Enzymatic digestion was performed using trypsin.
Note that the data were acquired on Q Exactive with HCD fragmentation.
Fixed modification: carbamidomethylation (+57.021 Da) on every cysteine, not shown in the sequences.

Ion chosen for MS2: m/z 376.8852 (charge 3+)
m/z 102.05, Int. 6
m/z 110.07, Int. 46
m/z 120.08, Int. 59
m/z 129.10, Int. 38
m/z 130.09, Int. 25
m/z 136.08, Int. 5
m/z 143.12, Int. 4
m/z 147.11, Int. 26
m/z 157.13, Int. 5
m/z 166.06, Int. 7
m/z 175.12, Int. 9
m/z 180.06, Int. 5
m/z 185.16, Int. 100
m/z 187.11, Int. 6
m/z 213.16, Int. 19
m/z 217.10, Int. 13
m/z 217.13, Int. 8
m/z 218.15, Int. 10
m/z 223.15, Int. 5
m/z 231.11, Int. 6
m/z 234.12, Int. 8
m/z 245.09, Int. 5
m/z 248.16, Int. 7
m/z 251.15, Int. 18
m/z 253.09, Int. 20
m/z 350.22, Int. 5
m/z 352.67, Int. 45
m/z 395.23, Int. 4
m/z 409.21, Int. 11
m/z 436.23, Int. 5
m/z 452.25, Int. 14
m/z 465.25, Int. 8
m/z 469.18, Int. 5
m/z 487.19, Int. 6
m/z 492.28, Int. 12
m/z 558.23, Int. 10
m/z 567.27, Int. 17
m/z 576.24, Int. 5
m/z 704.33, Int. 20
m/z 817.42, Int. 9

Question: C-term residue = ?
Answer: K, that is, lysine.

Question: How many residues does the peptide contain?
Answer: 10 residues in total.

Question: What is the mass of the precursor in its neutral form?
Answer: Take the m/z, subtract 1.00728, multiply what remains by 3, and you get 1127.634 Da.

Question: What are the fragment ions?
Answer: 147.11 (y1), 218.15 (y2), 452.25 (y4), 567.27 (y5), 704.33 (y6), 352.67 (y6²⁺), 817.42 (y7), 409.21 (y7²⁺), 213.16 (b2), 129.10 (y1-H2O), 130.09 (y1-NH3), 185.16 (a2), 223.15 (int. IH-CO), 251.15 (int. IH), 253.09 (int. HD), 350.22 (int. VIH), 465.25 (int. VIHD), 487.19 (int. HDSF), 110.07 (imm(H)), 120.08 (imm(F))

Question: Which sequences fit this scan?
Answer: VIVIHDSFAK
Estimated confidence: almost certain, 99%
Other possibilities: none

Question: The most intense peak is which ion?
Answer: The peak at m/z 185.16 belongs to a2, i.e. the first 2 residues (VI), charge 1+, minus CO.